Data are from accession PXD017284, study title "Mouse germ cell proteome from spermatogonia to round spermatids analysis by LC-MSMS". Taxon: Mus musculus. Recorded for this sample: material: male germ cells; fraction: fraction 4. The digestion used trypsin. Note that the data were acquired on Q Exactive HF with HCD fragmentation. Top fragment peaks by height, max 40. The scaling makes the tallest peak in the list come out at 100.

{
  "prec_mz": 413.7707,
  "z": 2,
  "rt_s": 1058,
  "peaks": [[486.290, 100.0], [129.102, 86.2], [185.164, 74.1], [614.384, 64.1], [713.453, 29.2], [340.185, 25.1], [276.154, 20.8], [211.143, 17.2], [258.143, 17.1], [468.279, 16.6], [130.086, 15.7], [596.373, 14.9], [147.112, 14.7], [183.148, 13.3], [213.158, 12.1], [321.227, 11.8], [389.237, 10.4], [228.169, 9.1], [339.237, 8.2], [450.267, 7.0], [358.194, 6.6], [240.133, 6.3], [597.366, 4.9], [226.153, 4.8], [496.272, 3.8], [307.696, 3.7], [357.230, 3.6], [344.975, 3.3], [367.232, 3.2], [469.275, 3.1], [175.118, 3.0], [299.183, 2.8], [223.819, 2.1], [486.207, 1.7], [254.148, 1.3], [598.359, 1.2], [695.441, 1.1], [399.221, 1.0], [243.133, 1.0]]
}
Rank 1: IVKPLEK, 0.99
Precursor error: -6.7 ppm
Share of listed intensity explained: 88%
Backbone bonds with an ion: 6 of 6
Source protein: Nestin (Nes, Q6P5H2)
Precursor neutral mass: 825.527 Da
Residues whose order the peaks leave open: none
What each peak is: 129.102 y1-H2O | 130.086 y1-NH3 | 147.112 y1 | 185.164 a2 | 211.143 b4-NH3²⁺ | 213.158 b2 | 226.153 internal KP | 228.169 internal VK | 243.133 internal LE | 258.143 y2-H2O | 276.154 y2 | 299.183 y5-NH3²⁺ | 307.696 y5²⁺ | 339.237 internal KPL | 340.185 internal PLE | 357.230 y6²⁺ | 389.237 y3 | 468.279 y4-H2O | 486.290 y4 | 596.373 y5-H2O | 614.384 y5 | 695.441 y6-H2O | 713.453 y6